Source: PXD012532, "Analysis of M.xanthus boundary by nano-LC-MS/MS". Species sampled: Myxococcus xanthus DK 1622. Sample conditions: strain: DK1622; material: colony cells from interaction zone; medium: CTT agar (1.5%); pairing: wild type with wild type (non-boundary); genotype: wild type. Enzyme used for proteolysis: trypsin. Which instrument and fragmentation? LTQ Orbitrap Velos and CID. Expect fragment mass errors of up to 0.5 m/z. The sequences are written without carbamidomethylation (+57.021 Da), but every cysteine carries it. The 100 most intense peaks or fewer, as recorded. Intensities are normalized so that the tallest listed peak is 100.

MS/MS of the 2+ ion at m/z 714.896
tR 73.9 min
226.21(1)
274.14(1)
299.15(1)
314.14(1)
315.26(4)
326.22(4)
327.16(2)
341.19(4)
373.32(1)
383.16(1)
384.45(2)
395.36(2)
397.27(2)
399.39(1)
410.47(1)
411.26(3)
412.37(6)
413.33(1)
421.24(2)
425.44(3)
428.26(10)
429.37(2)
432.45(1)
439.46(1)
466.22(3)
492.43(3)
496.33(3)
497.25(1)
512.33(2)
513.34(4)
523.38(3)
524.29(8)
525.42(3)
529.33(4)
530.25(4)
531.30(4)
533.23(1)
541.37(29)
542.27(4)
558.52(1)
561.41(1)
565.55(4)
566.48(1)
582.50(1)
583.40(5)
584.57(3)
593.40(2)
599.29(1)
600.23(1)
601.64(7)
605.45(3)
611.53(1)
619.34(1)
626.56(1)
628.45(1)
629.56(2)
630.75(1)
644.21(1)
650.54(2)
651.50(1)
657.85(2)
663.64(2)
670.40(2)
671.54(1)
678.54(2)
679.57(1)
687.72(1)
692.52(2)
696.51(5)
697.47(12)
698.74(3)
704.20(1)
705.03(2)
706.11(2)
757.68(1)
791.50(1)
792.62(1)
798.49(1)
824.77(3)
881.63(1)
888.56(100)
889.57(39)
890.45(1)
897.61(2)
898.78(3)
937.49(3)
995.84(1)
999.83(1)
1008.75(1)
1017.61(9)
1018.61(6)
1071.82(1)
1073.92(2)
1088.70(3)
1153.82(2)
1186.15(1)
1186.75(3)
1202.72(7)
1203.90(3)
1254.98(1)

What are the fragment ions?
492.43 is y4; 605.45 is y5; 888.56 is y8; 1017.61 is y9; 1088.70 is y10; 1202.72 is y11; 341.19 is b3; 412.37 is b4; 541.37 is b5; 937.49 is b9; 523.38 is b5-H2O; 524.29 is b5-NH3; 513.34 is a5; 706.11 is p-H2O++; 413.33 is b4 isotope; 525.42 is b5-NH3 isotope; 542.27 is b5 isotope; 889.57 is y8 isotope; 1018.61 is y9 isotope; 1203.90 is y11 isotope

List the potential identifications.
LINAEPGEIAFVR 99%

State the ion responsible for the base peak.
Ion y8 is the peak at m/z 888.56: the last 8 residues (PGEIAFVR), charge 1+.

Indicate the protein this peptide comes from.
Aminotransferase, class V (MXAN_1570, Q1DC01), residues 69 to 81.

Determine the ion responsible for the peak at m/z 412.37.
mz=412.37; ion=b4; description=the first 4 residues (LINA), charge 1+

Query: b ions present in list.
b3, b4, b5 and b9.